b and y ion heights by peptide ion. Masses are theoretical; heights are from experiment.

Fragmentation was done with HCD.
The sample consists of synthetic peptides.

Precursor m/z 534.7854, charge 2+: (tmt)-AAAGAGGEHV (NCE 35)
255.1452 51 y2
301.2073 8 b1
372.2444 8 b2
384.1878 2 y3
441.2092 2 y4
443.2816 9 b3
476.2459 51 b9^2
498.2307 4 y5
500.3030 9 b4
569.2678 1 y6
571.3401 14 b5
626.2892 2 y7
628.3616 10 b6
685.3831 26 b7
697.3264 1 y8
768.3635 2 y9
814.4257 100 b8

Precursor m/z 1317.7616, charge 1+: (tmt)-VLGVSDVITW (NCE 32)
306.1448 2 y2
329.2386 19 b1
442.3227 15 b2
499.3441 20 b3
598.4125 25 b4
685.4446 11 b5
800.4716 100 b6
899.5400 63 b7
1012.6240 46 b8
1113.6716 16 b9

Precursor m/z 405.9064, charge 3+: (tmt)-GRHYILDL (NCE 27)
132.1019 13 y1
247.1288 7 y2
290.6795 2 b3^2
372.2112 12 b4^2
428.7532 35 b5^2
485.2952 24 b6^2
542.8087 100 b7^2